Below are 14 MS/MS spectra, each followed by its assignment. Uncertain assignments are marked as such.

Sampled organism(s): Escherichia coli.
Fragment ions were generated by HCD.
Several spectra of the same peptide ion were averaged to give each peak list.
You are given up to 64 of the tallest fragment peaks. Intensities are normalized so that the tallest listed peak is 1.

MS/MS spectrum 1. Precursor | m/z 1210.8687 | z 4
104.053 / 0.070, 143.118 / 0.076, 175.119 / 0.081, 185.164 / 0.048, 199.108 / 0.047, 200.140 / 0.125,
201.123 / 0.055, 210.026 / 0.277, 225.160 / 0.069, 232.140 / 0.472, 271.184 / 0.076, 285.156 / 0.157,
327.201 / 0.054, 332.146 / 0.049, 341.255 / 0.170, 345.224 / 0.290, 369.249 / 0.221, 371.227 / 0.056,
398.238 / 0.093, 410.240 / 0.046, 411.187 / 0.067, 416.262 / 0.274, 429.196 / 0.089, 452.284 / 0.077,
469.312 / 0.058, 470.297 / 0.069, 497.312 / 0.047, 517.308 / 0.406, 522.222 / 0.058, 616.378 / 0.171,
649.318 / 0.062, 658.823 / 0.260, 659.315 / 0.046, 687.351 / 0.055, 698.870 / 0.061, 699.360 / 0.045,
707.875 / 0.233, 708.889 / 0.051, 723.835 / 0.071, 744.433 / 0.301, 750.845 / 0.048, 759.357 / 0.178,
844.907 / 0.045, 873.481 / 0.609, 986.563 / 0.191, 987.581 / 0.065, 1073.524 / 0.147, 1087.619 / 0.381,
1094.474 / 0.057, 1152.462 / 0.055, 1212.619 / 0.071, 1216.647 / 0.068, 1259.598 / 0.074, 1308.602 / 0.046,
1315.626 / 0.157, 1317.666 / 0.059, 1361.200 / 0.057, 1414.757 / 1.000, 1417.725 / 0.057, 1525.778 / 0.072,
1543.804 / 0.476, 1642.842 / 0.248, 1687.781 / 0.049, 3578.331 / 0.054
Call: GKVAVVTGC(cam)DTGLGQGMALGLAQAGC(cam)DIVGIN(deam)IVEPTETIEQVTALGR
Estimated probability: 0.90
Peaks accounted for: 175.119: y1 | 232.140: y2 | 345.224: y3 | 416.262: y4 | 517.308: y5 | 616.378: y6 | 744.433: y7 | 873.481: y8 | 986.563: y9 | 1087.619: y10 | 1216.647: y11 | 1414.757: y13 | 707.875: y13²⁺ | 1543.804: y14 | 1642.842: y15 | 698.870: y13-H2O²⁺ | 699.360: y13-NH3²⁺ | 1525.778: y14-H2O | 199.108: internal PT | 201.123: internal VT | 332.146: internal TET | 369.249: internal VAVV | 371.227: internal AVVT | 429.196: internal PTET | 104.053: imm(M) | 987.581: y9 13C

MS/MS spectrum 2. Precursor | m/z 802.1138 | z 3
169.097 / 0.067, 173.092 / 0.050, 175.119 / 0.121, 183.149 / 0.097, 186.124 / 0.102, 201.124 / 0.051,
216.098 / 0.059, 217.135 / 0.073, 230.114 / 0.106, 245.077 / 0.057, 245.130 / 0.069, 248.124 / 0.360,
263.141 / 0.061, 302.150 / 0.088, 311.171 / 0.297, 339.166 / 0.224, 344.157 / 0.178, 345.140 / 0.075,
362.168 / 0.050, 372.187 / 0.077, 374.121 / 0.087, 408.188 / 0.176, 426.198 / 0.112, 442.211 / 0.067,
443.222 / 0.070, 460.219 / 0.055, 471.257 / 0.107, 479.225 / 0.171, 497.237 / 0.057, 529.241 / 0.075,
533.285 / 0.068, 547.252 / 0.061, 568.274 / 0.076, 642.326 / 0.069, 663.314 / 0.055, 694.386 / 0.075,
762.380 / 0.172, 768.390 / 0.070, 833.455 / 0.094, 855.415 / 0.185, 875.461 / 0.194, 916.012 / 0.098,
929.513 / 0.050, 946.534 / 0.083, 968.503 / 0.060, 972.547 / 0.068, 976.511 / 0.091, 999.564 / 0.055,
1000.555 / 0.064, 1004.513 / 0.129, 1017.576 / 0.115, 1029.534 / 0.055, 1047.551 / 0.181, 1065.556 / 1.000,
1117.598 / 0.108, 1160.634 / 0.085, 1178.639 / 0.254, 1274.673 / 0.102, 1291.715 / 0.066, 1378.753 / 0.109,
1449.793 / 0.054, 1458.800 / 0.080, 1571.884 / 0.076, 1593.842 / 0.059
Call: GKADVGSFITALNLAIKMIVNTQ
Estimated probability: 0.99
Peaks accounted for: 248.124: y2 | 362.168: y3 | 833.455: y7 | 946.534: y8 | 1017.576: y9 | 186.124: b2 | 372.187: b4 | 471.257: b5 | 762.380: b8 | 875.461: b9 | 976.511: b10 | 1047.551: b11 | 1160.634: b12 | 1274.673: b13 | 694.386: b14²⁺ | 1458.800: b15 | 1571.884: b16 | 916.012: b18²⁺ | 972.547: b19²⁺ | 230.114: y2-H2O | 344.157: y3-H2O | 345.140: y3-NH3 | 443.222: y4-H2O | 929.513: y8-NH3 | 999.564: y9-H2O | 1000.555: y9-NH3 | 169.097: b2-NH3 | 1029.534: b11-H2O | 173.092: internal TA | 216.098: internal NT | 217.135: internal MI-CO | 245.130: internal MI

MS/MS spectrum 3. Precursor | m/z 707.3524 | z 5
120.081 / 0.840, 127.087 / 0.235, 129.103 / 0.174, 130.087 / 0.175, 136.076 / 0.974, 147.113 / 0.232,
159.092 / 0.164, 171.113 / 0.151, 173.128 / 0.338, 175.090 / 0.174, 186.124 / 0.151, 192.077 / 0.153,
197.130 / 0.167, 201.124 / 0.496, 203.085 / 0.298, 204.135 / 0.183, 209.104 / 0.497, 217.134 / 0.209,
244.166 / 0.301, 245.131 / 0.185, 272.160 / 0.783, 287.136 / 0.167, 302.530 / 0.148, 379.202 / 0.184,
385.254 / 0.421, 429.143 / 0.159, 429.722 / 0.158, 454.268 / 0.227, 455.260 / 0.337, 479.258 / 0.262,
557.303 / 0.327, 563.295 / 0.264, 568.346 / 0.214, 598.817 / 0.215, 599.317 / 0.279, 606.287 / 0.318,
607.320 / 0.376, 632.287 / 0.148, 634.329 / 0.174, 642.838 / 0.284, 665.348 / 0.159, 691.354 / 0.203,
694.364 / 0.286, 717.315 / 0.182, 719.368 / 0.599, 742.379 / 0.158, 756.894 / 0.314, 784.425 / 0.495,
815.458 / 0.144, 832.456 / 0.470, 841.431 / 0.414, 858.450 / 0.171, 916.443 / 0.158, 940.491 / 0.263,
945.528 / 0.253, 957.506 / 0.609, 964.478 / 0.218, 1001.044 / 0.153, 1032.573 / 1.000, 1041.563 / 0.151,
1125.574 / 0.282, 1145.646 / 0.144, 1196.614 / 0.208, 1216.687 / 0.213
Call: GLHHIWNVPFQMQIGEYTNAAGQVFHGDIPR
Estimated probability: 0.90
Peaks accounted for: 385.254: y3 | 557.303: y5 | 694.364: y6 | 841.431: y7 | 940.491: y8 | 1125.574: y10 | 563.295: y10²⁺ | 1196.614: y11 | 598.817: y11²⁺ | 634.329: y12²⁺ | 691.354: y13²⁺ | 916.443: y17²⁺ | 171.113: b2 | 858.450: b7 | 429.722: b7²⁺ | 957.506: b8 | 479.258: b8²⁺ | 665.348: b11²⁺ | 964.478: y18-NH3²⁺ | 287.136: internal TNA | 632.287: internal PFQMQ | 120.081: imm(F) | 136.076: imm(Y) | 159.092: imm(W) | 599.317: y11²⁺ 13C

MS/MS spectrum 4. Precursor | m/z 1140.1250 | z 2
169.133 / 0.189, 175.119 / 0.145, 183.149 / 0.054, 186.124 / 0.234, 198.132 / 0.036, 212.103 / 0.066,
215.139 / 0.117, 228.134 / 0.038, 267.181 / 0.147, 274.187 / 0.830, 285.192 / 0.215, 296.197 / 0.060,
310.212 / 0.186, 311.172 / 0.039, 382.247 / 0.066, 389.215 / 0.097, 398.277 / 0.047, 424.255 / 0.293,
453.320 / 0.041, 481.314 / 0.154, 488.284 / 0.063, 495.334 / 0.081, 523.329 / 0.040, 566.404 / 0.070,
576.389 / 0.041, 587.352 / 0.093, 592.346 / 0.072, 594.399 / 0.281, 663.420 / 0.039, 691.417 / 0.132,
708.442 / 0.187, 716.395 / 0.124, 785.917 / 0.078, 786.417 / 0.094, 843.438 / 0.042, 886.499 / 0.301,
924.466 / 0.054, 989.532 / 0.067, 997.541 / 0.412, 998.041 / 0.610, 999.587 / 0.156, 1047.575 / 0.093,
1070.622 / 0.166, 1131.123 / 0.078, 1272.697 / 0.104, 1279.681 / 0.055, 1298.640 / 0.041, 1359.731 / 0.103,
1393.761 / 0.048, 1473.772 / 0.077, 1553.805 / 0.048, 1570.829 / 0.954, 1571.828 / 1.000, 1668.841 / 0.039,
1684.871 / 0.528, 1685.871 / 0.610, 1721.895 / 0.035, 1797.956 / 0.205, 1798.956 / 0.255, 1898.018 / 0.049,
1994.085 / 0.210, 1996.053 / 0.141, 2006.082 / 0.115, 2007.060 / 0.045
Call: GKVPVINPN(deam)SMAALGIEVVDVR
Estimated probability: 0.55
Alternative assignments: GKVPVIN(deam)PNSMAALGIEVVDVR (0.40)
Same sequence; the site is what is uncertain.
Peaks accounted for, taking the likeliest candidate: 175.119: y1 | 274.187: y2 | 389.215: y3 | 488.284: y4 | 587.352: y5 | 716.395: y6 | 886.499: y8 | 999.587: y9 | 1070.622: y10 | 1272.697: y12 | 1359.731: y13 | 1571.828: y15 | 786.417: y15²⁺ | 1685.871: y16 | 843.438: y16²⁺ | 1798.956: y17 | 1898.018: y18 | 998.041: y19²⁺ | 1047.575: y20²⁺ | 186.124: b2 | 285.192: b3 | 382.247: b4 | 481.314: b5 | 594.399: b6 | 708.442: b7 | 1393.761: b14 | 2006.082: b20 | 1553.805: y15-H2O | 1668.841: y16-NH3 | 267.181: b3-H2O | 576.389: b6-H2O | 691.417: b7-NH3 | 989.532: b10-H2O | 453.320: a5 | 566.404: a6 | 1131.123: precursor-H2O²⁺ | 212.103: internal NP | 228.134: internal IN | 296.197: internal VPV | 310.212: internal PVI | 424.255: internal PVIN | 2007.060: b20 13C

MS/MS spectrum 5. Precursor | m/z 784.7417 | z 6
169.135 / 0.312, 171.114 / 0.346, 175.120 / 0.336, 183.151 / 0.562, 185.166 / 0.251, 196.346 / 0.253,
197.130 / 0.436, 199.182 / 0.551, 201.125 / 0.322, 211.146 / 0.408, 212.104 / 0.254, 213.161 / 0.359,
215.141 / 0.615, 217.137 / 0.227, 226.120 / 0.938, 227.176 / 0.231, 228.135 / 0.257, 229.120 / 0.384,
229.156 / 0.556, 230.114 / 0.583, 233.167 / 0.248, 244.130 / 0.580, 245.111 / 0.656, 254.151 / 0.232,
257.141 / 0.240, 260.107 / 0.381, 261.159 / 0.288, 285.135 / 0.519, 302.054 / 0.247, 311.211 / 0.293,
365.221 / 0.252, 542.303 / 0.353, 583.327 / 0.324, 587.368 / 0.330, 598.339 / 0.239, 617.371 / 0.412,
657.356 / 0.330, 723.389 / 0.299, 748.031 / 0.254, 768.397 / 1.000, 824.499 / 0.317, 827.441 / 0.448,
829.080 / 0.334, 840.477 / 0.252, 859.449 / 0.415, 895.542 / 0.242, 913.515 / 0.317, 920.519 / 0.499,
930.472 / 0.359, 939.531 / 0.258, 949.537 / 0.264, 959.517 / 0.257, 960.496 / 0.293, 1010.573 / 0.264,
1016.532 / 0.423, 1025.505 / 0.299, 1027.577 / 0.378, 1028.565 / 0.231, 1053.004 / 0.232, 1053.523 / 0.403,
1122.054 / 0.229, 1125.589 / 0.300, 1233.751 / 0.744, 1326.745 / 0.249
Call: HFMAGKSEADIAAEFTRLEHIEATETEGITALPGAIALLSHLNK
Estimated probability: 0.60
Alternative assignments: another sequence or form (0.40)
Peaks accounted for: 261.159: y2 | 598.339: y5 | 824.499: y7 | 895.542: y8 | 1233.751: y12 | 617.371: y12²⁺ | 1125.589: y31³⁺ | 285.135: b2 | 1053.004: b19²⁺ | 748.031: b20³⁺ | 244.130: y2-NH3 | 257.141: a2 | 1053.523: b19²⁺ 13C

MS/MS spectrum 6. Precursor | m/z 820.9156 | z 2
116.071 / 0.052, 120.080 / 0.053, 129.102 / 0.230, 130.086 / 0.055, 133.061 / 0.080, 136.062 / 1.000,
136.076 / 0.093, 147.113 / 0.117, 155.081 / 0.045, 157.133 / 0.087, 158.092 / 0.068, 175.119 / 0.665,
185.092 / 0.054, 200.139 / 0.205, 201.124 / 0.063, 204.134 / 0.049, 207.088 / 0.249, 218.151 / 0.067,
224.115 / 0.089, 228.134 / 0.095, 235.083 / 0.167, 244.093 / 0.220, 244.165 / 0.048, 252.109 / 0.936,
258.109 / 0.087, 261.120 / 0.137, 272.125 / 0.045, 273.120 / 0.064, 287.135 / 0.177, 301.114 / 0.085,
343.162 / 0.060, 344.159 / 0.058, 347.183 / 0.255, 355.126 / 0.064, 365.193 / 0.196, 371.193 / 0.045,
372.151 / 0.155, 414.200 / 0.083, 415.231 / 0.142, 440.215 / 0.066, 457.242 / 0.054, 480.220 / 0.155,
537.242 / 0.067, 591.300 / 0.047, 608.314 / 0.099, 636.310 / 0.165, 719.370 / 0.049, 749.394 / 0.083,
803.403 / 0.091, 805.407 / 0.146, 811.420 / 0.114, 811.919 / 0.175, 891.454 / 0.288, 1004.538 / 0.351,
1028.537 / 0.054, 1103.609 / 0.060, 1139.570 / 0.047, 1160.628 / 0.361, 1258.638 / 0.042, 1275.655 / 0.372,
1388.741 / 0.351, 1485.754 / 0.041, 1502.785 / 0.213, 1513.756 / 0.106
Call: HNIDGVIATN(deam)TTLDR
Estimated probability: 0.55
Alternative assignments: HN(deam)IDGVIATNTTLDR (0.45)
Same sequence; the site is what is uncertain.
Peaks accounted for, taking the likeliest candidate: 175.119: y1 | 252.109: b2 | 365.193: b3 | 480.220: b4 | 537.242: b5 | 636.310: b6 | 749.394: b7 | 158.092: y1-NH3 | 273.120: y2-NH3 | 1258.638: y12-H2O | 1485.754: y14-H2O | 235.083: b2-NH3 | 347.183: b3-H2O | 803.403: b8-NH3 | 224.115: a2 | 608.314: a6 | 272.125: internal DGV | 343.162: internal NID

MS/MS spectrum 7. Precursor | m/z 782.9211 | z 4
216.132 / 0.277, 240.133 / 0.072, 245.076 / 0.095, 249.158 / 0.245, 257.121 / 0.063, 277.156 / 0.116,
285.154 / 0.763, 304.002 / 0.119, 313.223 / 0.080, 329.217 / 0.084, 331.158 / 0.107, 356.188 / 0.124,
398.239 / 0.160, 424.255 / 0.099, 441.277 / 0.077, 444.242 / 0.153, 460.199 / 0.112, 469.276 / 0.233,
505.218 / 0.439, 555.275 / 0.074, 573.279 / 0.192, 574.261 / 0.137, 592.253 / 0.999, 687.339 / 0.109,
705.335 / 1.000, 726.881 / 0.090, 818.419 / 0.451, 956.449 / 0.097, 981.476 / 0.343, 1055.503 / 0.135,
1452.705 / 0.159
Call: GQVLAKPGTIKPHTKFESEVYILSKDEGG
Estimated probability: 0.90
Peaks accounted for: 505.218: y5 | 592.253: y6 | 705.335: y7 | 818.419: y8 | 981.476: y9 | 285.154: b3 | 398.239: b4 | 469.276: b5 | 441.277: a5 | 216.132: internal SK | 245.076: internal DE | 249.158: internal YI-CO | 277.156: internal YI | 313.223: internal LAK | 329.217: internal LSK | 331.158: internal SKD | 444.242: internal LSKD | 460.199: internal SKDE

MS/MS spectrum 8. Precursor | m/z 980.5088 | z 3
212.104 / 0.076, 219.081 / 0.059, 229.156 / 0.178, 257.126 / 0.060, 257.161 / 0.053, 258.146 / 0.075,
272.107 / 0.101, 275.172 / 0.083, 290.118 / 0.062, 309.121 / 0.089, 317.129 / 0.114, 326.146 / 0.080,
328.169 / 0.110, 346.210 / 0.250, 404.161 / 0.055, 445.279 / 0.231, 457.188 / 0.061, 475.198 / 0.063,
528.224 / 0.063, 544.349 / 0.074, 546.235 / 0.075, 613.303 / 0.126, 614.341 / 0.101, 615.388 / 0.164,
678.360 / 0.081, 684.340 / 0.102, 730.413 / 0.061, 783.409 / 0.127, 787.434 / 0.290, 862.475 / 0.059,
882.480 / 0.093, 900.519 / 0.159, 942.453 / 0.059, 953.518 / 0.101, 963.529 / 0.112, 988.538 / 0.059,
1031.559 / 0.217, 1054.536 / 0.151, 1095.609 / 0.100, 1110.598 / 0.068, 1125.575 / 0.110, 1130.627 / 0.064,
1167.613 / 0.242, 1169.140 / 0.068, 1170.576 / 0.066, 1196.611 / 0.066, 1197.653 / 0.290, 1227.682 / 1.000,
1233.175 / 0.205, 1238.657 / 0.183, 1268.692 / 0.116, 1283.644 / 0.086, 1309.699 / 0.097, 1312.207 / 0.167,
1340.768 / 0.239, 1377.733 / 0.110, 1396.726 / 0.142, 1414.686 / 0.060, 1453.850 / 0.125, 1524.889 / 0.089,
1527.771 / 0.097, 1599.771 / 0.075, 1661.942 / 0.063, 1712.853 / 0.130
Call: GQMSAAGFTLAGADHAIIPVMLGDAVVAQK
Estimated probability: 0.99
Peaks accounted for: 275.172: y2 | 346.210: y3 | 445.279: y4 | 544.349: y5 | 615.388: y6 | 730.413: y7 | 787.434: y8 | 900.519: y9 | 1031.559: y10 | 1130.627: y11 | 1227.682: y12 | 614.341: y12²⁺ | 1340.768: y13 | 1453.850: y14 | 1524.889: y15 | 1661.942: y16 | 988.538: y20²⁺ | 1095.609: y22²⁺ | 1169.140: y23²⁺ | 1197.653: y24²⁺ | 1233.175: y25²⁺ | 1268.692: y26²⁺ | 1312.207: y27²⁺ | 1377.733: y28²⁺ | 317.129: b3 | 404.161: b4 | 475.198: b5 | 546.235: b6 | 1599.771: b17 | 1712.853: b18 | 257.161: y2-H2O | 258.146: y2-NH3 | 457.188: b5-H2O | 528.224: b6-H2O | 219.081: internal MS | 272.107: internal MSA-H2O | 290.118: internal MSA | 328.169: internal PVM | 613.303: internal PVMLGD

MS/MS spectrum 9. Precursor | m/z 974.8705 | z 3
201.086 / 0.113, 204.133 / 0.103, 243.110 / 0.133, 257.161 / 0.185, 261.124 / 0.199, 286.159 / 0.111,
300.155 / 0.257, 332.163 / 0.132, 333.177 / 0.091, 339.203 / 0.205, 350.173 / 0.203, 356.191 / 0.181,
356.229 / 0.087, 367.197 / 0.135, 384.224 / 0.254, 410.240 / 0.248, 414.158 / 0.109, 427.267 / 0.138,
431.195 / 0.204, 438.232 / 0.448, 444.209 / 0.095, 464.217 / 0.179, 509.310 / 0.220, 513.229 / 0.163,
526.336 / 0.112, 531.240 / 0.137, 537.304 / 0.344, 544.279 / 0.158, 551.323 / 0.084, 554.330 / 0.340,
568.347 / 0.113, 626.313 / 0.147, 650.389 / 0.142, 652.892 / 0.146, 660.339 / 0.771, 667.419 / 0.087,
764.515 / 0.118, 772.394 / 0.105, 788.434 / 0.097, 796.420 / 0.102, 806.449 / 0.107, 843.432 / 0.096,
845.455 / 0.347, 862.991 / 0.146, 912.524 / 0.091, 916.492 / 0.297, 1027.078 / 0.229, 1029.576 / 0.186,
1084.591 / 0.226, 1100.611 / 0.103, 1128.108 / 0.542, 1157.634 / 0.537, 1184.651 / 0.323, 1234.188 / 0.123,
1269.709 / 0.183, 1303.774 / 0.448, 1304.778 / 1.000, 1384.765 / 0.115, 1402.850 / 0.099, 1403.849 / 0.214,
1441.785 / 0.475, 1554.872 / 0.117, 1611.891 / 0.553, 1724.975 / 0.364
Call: GN(deam)LVAVISN(deam)GTAVLGLGNIGALAGKPVMEGK
Estimated probability: 0.99
Peaks accounted for: 204.133: y2 | 333.177: y3 | 464.217: y4 | 660.339: y6 | 788.434: y7 | 845.455: y8 | 916.492: y9 | 1029.576: y10 | 1100.611: y11 | 1157.634: y12 | 1384.765: y14 | 1441.785: y15 | 1554.872: y16 | 1611.891: y17 | 806.449: y17²⁺ | 1724.975: y18 | 862.991: y18²⁺ | 912.524: y19²⁺ | 1027.078: y22²⁺ | 1084.591: y23²⁺ | 1128.108: y24²⁺ | 1184.651: y25²⁺ | 1234.188: y26²⁺ | 1269.709: y27²⁺ | 367.197: b4-H2O | 438.232: b5-H2O | 537.304: b6-H2O | 650.389: b7-H2O | 257.161: internal AGK | 356.191: internal NIGA

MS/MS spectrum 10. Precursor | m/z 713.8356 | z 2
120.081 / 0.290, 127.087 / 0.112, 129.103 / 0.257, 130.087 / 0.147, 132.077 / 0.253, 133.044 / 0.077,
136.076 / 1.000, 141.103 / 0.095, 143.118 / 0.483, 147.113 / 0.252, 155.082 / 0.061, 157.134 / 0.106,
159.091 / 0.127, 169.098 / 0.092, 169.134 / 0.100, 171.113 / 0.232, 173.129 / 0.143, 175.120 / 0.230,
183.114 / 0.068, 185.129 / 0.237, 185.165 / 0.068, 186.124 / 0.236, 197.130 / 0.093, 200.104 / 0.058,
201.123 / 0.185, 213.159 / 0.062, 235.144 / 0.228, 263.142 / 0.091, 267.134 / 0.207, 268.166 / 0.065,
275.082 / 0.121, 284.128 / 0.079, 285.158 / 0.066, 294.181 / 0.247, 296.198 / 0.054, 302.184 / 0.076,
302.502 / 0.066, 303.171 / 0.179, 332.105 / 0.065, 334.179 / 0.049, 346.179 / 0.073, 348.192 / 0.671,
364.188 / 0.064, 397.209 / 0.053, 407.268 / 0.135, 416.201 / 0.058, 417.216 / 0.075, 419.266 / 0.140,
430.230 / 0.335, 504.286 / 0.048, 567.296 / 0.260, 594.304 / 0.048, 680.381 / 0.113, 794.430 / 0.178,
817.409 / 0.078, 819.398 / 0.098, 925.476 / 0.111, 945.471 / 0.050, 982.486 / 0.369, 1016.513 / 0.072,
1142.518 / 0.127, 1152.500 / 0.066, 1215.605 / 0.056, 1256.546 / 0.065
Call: GLNC(cam)GMNLC(cam)LFK
Estimated probability: 0.99
Peaks accounted for: 147.113: y1 | 294.181: y2 | 407.268: y3 | 567.296: y4 | 680.381: y5 | 794.430: y6 | 925.476: y7 | 982.486: y8 | 1142.518: y9 | 1256.546: y10 | 171.113: b2 | 285.158: b3 | 129.103: y1-H2O | 130.087: y1-NH3 | 143.118: a2 | 332.105: internal NC(cam)G | 416.201: internal GMNL | 120.081: imm(F) | 133.044: imm(C(cam))

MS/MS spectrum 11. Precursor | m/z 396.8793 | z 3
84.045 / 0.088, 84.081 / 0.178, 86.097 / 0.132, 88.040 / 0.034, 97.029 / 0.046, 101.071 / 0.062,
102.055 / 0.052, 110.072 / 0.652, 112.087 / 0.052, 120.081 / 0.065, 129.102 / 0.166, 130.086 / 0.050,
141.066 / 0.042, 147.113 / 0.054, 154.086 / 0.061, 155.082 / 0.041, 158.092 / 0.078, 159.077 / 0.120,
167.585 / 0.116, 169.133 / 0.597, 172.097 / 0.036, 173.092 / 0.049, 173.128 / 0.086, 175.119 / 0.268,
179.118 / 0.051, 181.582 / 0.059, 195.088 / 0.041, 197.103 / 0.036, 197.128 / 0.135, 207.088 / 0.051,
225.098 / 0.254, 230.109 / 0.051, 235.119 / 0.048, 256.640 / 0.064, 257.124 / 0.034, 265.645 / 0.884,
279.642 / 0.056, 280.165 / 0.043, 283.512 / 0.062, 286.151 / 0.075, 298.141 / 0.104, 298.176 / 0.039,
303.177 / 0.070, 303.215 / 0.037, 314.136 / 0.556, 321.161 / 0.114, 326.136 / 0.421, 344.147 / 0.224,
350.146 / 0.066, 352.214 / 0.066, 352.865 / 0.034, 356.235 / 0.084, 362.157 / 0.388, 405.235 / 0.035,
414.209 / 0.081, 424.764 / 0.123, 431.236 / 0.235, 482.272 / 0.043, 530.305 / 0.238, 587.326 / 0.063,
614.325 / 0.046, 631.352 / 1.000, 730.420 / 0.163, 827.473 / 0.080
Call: HSHPVTVQQR
Estimated probability: 0.99
Peaks accounted for: 175.119: y1 | 303.177: y2 | 431.236: y3 | 530.305: y4 | 631.352: y5 | 730.420: y6 | 827.473: y7 | 225.098: b2 | 362.157: b3 | 181.582: b3²⁺ | 230.109: b4²⁺ | 279.642: b5²⁺ | 158.092: y1-NH3 | 286.151: y2-NH3 | 414.209: y3-NH3 | 614.325: y5-NH3 | 405.235: y7-H2O²⁺ | 207.088: b2-H2O | 344.147: b3-H2O | 321.161: b6-H2O²⁺ | 197.103: a2 | 169.133: internal PV-CO | 197.128: internal PV | 235.119: internal HP | 257.124: internal QQ | 280.165: internal PVT-H2O | 298.176: internal PVT | 84.045: imm(Q-NH3) | 101.071: imm(Q) | 110.072: imm(H) | 112.087: imm(R-NH3)

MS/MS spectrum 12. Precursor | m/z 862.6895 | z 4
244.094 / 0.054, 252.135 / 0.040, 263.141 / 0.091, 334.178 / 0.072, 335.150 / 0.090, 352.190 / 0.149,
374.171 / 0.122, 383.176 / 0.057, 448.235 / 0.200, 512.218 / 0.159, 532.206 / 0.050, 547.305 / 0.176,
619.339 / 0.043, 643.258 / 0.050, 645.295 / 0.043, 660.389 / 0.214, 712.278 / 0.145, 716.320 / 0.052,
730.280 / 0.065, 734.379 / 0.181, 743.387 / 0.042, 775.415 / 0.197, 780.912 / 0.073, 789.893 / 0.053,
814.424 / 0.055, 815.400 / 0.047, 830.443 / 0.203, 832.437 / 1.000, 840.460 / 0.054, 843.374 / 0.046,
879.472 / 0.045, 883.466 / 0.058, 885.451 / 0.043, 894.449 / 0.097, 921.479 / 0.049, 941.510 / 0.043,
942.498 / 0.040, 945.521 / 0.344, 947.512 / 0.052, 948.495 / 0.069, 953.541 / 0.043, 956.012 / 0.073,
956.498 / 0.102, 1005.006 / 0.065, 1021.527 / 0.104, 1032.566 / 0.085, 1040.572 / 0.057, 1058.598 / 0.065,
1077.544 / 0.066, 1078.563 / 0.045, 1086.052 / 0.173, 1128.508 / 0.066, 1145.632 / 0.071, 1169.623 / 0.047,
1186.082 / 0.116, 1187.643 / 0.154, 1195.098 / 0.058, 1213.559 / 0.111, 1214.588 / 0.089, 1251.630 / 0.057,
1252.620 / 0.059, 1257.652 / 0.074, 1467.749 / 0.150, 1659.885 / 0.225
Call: GKDKPTN(deam)VLSFPFEVPPGMEMSLLGDLVIC(cam)R
Estimated probability: 0.90
Peaks accounted for: 335.150: y2 | 448.235: y3 | 547.305: y4 | 660.389: y5 | 775.415: y6 | 832.437: y7 | 945.521: y8 | 1058.598: y9 | 1145.632: y10 | 894.449: y16²⁺ | 956.498: b18²⁺ | 814.424: y7-H2O | 885.451: y16-H2O²⁺ | 1195.098: y21-H2O²⁺ | 1077.544: b20-H2O²⁺ | 252.135: internal PPG | 374.171: internal PFE | 383.176: internal PPGM | 512.218: internal PPGME | 643.258: internal PPGMEM

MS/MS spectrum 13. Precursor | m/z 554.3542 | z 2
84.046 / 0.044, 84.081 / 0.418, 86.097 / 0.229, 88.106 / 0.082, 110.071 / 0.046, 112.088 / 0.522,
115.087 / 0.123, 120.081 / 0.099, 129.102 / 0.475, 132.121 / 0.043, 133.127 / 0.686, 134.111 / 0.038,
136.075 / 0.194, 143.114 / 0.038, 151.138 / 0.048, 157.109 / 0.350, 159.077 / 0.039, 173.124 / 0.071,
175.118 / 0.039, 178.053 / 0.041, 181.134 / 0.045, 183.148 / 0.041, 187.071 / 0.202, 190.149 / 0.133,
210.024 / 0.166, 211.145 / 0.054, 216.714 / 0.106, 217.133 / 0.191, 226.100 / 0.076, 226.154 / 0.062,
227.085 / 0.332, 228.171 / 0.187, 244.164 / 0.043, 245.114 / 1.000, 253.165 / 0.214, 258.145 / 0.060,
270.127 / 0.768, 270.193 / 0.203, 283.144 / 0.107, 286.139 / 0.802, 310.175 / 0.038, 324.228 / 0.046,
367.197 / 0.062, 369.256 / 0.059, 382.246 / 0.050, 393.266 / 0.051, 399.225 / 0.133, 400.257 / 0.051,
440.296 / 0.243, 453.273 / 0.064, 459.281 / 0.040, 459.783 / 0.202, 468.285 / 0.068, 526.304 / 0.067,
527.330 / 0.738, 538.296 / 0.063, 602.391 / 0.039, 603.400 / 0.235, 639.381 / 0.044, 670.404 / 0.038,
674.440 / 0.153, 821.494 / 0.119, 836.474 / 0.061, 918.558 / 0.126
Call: GK(+4)PFAPLLEK(+4)
Estimated probability: 0.99
Peaks accounted for: 151.138: y1 | 393.266: y3 | 603.400: y5 | 674.440: y6 | 918.558: y8 | 459.783: y8²⁺ | 190.149: b2 | 133.127: y1-H2O | 134.111: y1-NH3 | 173.124: b2-NH3 | 84.046: imm(E-H2O) | 86.097: imm(L/I) | 120.081: imm(F)

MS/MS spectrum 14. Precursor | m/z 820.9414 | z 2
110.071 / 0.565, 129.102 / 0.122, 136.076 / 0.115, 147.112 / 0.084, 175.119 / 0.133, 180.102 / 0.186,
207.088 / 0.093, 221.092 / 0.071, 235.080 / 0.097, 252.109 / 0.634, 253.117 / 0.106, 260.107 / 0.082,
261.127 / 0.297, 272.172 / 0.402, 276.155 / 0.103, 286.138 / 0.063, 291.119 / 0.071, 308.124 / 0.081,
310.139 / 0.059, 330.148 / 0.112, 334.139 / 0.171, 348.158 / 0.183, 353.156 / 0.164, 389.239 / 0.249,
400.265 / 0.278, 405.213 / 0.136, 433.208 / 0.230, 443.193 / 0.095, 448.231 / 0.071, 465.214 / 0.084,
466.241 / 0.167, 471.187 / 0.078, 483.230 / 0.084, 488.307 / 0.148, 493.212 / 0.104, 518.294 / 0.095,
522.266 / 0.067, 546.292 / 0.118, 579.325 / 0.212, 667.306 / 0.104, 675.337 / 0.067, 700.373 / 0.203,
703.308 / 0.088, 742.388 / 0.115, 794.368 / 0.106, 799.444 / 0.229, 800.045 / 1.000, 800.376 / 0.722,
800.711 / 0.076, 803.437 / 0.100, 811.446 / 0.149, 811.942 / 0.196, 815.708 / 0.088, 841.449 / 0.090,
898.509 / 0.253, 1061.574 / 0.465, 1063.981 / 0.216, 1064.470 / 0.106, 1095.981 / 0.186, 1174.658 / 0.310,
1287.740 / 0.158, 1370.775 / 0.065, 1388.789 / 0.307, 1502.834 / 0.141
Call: HN(deam)TLLYVVGQDKPR
Estimated probability: 0.99
Peaks accounted for: 175.119: y1 | 272.172: y2 | 400.265: y3 | 700.373: y6 | 799.444: y7 | 898.509: y8 | 1061.574: y9 | 1174.658: y10 | 1287.740: y11 | 1388.789: y12 | 1370.775: y12-H2O | 235.080: b2-H2O | 811.942: precursor-H2O²⁺ | 110.071: imm(H) | 136.076: imm(Y)